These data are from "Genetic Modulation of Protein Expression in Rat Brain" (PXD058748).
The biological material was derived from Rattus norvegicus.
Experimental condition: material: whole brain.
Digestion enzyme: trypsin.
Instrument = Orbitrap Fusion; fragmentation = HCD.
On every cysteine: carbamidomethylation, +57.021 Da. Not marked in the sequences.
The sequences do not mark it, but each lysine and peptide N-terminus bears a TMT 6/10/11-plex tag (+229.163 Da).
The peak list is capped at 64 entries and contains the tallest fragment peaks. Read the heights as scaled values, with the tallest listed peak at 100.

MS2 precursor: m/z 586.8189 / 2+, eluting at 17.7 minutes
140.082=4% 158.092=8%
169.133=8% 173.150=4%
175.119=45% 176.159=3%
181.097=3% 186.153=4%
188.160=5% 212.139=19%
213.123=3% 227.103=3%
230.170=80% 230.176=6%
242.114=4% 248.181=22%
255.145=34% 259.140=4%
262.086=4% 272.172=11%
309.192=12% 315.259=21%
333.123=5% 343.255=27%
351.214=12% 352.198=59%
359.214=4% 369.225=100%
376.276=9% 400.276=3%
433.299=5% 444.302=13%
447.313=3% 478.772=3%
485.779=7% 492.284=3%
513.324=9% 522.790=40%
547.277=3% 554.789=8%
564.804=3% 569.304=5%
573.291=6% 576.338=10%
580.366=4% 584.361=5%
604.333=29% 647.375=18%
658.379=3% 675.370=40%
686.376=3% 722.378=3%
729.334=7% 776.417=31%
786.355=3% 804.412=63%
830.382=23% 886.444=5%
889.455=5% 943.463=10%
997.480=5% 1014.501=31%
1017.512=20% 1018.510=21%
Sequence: ITCAEPPR
Reliability: 99%
Monoisotopic mass: 1171.6222 Da
Matched intensity: 67%
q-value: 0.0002
Protein: Leucine-rich repeat-containing protein 24 (Lrrc24, A0JPN8)
Protein positions: 242-249
Protein's organism: Rattus norvegicus
Observed mass: 1171.623 Da
Residues whose order the peaks leave open: none
Peak annotations:
158.092,y1-NH3
175.119,y1
227.103,int(EP)
230.170,intact tag
255.145,y2-NH3
262.086,int(TC)
272.172,y2
315.259,a1
333.123,int(TCA)
343.255,b1
351.214,y3-H2O
352.198,y3-NH3
369.225,y3
444.302,b2
569.304,y5
576.338,a3
604.333,b3
647.375,a4
675.370,b4
729.334,y6
776.417,a5
804.412,b5
830.382,y7